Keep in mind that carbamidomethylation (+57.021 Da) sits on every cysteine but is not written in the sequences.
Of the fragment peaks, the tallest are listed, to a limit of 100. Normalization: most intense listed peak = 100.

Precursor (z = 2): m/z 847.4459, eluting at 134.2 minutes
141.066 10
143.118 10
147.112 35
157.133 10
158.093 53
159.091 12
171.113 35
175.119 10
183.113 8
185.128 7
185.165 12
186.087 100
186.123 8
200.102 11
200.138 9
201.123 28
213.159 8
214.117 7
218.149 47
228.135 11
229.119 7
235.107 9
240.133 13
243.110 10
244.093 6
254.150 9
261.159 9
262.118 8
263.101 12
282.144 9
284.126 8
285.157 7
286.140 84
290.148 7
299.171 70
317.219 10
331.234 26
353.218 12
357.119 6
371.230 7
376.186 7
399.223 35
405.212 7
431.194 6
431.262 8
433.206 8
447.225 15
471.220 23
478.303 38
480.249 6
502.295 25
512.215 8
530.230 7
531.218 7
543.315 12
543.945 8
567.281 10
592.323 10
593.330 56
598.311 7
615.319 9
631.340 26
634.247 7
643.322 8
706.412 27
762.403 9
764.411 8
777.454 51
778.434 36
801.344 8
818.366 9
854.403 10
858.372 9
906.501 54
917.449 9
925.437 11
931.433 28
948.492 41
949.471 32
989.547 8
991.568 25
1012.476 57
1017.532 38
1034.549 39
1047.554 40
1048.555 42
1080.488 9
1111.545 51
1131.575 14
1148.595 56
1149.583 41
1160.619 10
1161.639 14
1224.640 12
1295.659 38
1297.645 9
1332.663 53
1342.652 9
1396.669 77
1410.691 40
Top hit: IGIDFNQEAIDFLAK (confidence 0.99)
Calculated mass: 1692.8723 Da; Mass error: +2.9 ppm; Backbone bonds with an ion: 13 of 14; Protein: Chaperone protein ClpB (clpB, Q6MIV0); Organism: Bdellovibrio bacteriovorus; Order not fixed by the main ion series: I1-G2
Explained peaks: a2 = 143.12, y1 = 147.11, b2 = 171.11, y2-H2O = 200.14, y2-NH3 = 201.12, y2 = 218.15, internal-GID = 286.14, y3 = 331.23, a4 = 371.23, internal-IDF = 376.19, b4 = 399.22, internal-GIDF = 433.21, internal-AIDF = 447.23, y4 = 478.30, y5 = 593.33, y6 = 706.41, y13++ = 762.40, y7 = 777.45, y8 = 906.50, b8 = 917.45, y9-NH3 = 1017.53, y9 = 1034.55, y10-NH3 = 1131.58, y10 = 1148.60, y11 = 1295.66, y12 = 1410.69
Probably co-isolated: NAIGDIVSM(ox)FEANGLK, 2+, precursor 847.92. Ions: b2 = 186.09, b3 = 299.17, y3 = 317.22, y4 = 431.26, b5 = 471.22, y5 = 502.30, y6 = 631.34, y9 = 1012.48, y10 = 1111.55, y13 = 1396.67

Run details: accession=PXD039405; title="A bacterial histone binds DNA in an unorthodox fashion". Conditions of this sample: organism: Bdellovibrio bacteriovorus; material: cells; extract: whole cell extract; method: Q Exactive, HCD, 120 min gradient. The sample was digested using trypsin. Method used for fragmentation: HCD.